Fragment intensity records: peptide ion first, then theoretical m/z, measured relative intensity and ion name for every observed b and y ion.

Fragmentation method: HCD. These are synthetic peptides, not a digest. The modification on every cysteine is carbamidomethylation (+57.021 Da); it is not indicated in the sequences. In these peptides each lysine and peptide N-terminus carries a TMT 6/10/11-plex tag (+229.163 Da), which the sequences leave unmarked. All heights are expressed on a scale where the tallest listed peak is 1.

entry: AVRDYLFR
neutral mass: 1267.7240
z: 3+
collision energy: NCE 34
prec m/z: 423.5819
#m/e	Rel. Int.	Ion
175.12	0.85	y1
218.14	0.04	y3^2
278.69	0.35	b3^2
299.67	0.02	y4^2
301.21	0.38	b1
322.19	0.62	y2
336.21	1.00	b4^2
400.28	0.31	b2
417.74	0.48	b5^2
435.27	0.50	y3
474.28	0.58	b6^2
484.77	0.10	y7^2
547.81	0.31	b7^2
598.33	0.33	y4
713.36	0.17	y5

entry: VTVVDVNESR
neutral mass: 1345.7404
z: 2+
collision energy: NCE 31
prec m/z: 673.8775
#m/e	Rel. Int.	Ion
175.12	0.14	y1
262.15	0.63	y2
329.24	0.37	b1
430.29	0.14	b2
505.24	0.02	y4
529.35	0.17	b3
604.30	0.87	y5
628.42	0.19	b4
719.33	0.09	y6
743.45	1.00	b5
818.40	0.13	y7
842.52	0.16	b6
917.47	0.12	y8
956.56	0.12	b7
1018.52	0.58	y9
1085.60	0.38	b8
1172.64	0.09	b9

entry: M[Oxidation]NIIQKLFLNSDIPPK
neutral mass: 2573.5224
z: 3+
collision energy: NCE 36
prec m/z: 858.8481
#m/e	Rel. Int.	Ion
285.69	0.06	y3^2
376.28	0.35	y1
377.21	0.02	b1
473.33	0.17	y2
491.25	0.01	b2
570.38	1.00	y3
601.87	0.05	b6^2
604.33	0.04	b3
658.41	0.10	b7^2
683.47	0.23	y4
717.42	0.02	b4
731.95	0.10	b8^2
788.49	0.07	b9^2
798.49	0.05	y5
845.51	0.07	b10^2
865.53	0.06	y11^2
885.52	0.07	y6
889.03	0.01	b11^2
929.56	0.04	y12^2
946.54	0.25	b12^2
986.11	0.05	y13^2
999.57	0.09	y7
1003.08	0.07	b13^2
1042.65	0.02	y14^2
1099.67	0.04	y15^2
1112.65	0.06	y8
1259.72	0.05	y9
1372.80	0.02	y10

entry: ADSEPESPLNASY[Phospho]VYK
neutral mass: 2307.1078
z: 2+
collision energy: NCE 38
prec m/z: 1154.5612
#m/e	Rel. Int.	Ion
301.21	0.20	b1
376.28	0.64	y1
416.23	0.85	b2
503.27	0.33	b3
539.34	0.54	y2
632.31	1.00	b4
638.41	0.23	y3
682.35	0.01	y9^2
729.36	0.08	b5
858.40	0.28	b6
881.44	0.10	y4
945.44	0.29	b7
968.47	0.13	y5
1039.51	0.13	y6
1042.49	0.02	b8
1153.55	0.07	y7
1155.57	0.16	b9
1269.62	0.09	b10
1340.65	0.04	b11
1363.69	0.09	y9
1427.69	0.02	b12
1450.72	0.03	y10
1676.81	0.03	y12

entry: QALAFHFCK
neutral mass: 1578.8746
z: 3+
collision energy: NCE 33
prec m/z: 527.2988
#m/e	Rel. Int.	Ion
120.08	0.33	Imm-F
268.66	0.02	y2^2
342.19	0.07	y3^2
358.23	0.08	b1
376.28	0.28	y1
410.72	0.53	y4^2
429.27	0.16	b2
449.26	0.52	b6^2
484.25	0.05	y5^2
519.77	0.03	y6^2
522.80	0.12	b7^2
536.31	1.00	y2
542.35	0.28	b3
576.32	0.02	y7^2
602.81	0.03	b8^2
611.83	0.09	y8^2
613.39	0.79	b4
683.37	0.98	y3
760.46	0.86	b5
820.43	0.11	y4
897.51	0.04	b6
967.50	0.02	y5
1038.54	0.01	y6

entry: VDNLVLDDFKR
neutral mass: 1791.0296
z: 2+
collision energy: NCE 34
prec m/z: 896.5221
#m/e	Rel. Int.	Ion
175.12	0.46	y1
329.24	0.34	b1
444.27	0.92	b2
511.80	0.02	y6^2
532.38	0.08	y2
558.31	0.62	b3
617.87	0.04	y8^2
671.39	0.49	b4
674.89	0.17	y9^2
679.45	1.00	y3
732.41	0.05	y10^2
770.46	0.39	b5
794.47	0.86	y4
809.47	0.11	b10^2
883.55	0.13	b6
909.50	0.12	y5
998.57	0.31	b7
1022.58	0.22	y6
1113.60	0.31	b8
1121.65	0.23	y7
1234.74	0.11	y8
1260.67	0.04	b9
1348.78	0.44	y9
1463.81	0.26	y10

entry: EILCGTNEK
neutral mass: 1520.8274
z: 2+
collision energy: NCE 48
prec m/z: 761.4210
#m/e	Rel. Int.	Ion
359.21	1.00	b1
376.28	0.17	y1
472.30	0.36	b2
505.32	0.05	y2
585.38	0.12	b3
619.36	0.05	y3
720.41	0.02	y4
745.41	0.04	b4
777.43	0.04	y5
802.43	0.04	b5
937.46	0.03	y6

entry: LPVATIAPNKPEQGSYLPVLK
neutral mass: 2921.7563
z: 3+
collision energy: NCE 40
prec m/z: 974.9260
#m/e	Rel. Int.	Ion
343.25	1.00	b1
376.28	0.46	y1
440.31	0.10	b2
489.36	0.38	y2
539.38	0.16	b3
553.34	0.05	y8^2
588.43	0.05	y3
610.41	0.20	b4
685.48	0.94	y4
711.46	0.29	b5
732.47	0.07	b10^2
798.57	0.16	y5
824.54	0.16	b6
845.52	0.03	b12^2
895.58	0.22	b7
909.05	0.05	y12^2
909.55	0.05	b13^2
938.06	0.02	b14^2
961.63	0.05	y6
966.07	0.02	y13^2
981.57	0.04	b15^2
1014.60	0.17	y14^2
1048.66	0.04	y7
1050.12	0.08	y15^2
1063.11	0.04	b16^2
1105.68	0.10	y8
1106.68	0.07	b9
1119.65	0.03	b17^2
1157.18	0.01	y17^2
1192.70	0.02	y18^2
1217.71	0.02	b19^2
1233.74	0.04	y9
1290.76	0.02	y20^2
1362.78	0.01	y10
1459.84	0.14	y11

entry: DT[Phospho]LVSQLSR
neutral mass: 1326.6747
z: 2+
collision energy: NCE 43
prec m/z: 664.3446
#m/e	Rel. Int.	Ion
175.12	1.00	y1
262.15	0.18	y2
345.20	0.77	b1
375.24	0.11	y3
503.29	0.08	y4
526.21	0.07	b2
590.33	0.26	y5
639.30	0.03	b3
689.39	0.21	y6
738.36	0.05	b4
802.48	0.22	y7

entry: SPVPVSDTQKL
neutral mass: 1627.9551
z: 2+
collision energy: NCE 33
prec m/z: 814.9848
#m/e	Rel. Int.	Ion
317.20	1.00	b1
489.36	0.15	y2
513.32	0.85	b3
558.83	0.30	y8^2
617.42	0.10	y3
709.44	0.10	b5
718.47	0.45	y4
749.44	0.25	b10^2
833.49	0.10	y5
911.50	0.20	b7
920.53	0.20	y6
1116.65	0.70	y8
1312.77	0.40	y10

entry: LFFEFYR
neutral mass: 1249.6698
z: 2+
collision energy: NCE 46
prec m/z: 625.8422
#m/e	Rel. Int.	Ion
175.12	0.94	y1
338.18	0.15	y2
343.25	0.77	b1
485.25	0.29	y3
490.32	1.00	b2
614.29	0.07	y4
637.39	0.54	b3
761.36	0.08	y5
766.43	0.49	b4
908.43	0.10	y6
913.50	0.02	b5

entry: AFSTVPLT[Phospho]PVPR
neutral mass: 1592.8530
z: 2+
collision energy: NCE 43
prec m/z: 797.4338
#m/e	Rel. Int.	Ion
175.12	0.60	y1
272.17	0.80	y2
301.21	0.77	b1
371.24	0.09	y3
448.28	0.36	b2
468.29	0.90	y4
535.31	0.52	b3
636.36	1.00	b4
735.42	0.77	b5